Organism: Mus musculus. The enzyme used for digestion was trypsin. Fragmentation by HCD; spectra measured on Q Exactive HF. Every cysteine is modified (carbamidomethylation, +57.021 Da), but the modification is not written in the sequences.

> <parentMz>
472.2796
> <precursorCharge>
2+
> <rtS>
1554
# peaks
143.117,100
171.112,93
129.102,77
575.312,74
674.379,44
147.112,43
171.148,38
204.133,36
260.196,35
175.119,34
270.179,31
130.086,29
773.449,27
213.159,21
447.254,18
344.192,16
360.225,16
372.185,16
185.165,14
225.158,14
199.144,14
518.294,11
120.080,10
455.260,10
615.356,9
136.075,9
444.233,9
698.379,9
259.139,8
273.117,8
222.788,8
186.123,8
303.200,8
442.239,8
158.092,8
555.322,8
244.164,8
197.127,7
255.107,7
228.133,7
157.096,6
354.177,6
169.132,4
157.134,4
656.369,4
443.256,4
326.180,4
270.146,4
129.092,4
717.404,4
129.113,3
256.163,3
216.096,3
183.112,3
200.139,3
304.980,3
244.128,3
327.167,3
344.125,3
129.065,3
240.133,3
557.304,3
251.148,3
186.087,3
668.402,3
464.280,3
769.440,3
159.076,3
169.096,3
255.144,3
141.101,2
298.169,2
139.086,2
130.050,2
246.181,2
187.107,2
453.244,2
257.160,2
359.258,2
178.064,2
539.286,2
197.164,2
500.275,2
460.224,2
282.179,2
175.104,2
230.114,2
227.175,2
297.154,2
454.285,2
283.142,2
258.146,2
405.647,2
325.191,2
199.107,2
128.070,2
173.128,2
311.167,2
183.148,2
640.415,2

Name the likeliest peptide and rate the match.
1. AVVVGASGVGK | 0.99

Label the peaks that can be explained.
mz,ion
147.112,y1
204.133,y2
303.200,y3
360.225,y4
447.254,y5
518.294,y6
575.312,y7
674.379,y8
773.449,y9
171.112,b2
270.179,b3
129.102,y1-H2O
130.086,y1-NH3
186.123,y2-H2O
187.107,y2-NH3
500.275,y6-H2O
557.304,y7-H2O
656.369,y8-H2O
143.117,a2
129.065,internal GA
157.096,internal VG
159.076,internal AS
171.148,internal VV-CO
199.144,internal VV
216.096,internal GAS
228.133,internal VGA
244.128,internal SGV
256.163,internal VVG
273.117,internal GASG

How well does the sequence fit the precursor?
Using the theoretical m/z of 472.2822, one obtains an error of -5.5 ppm.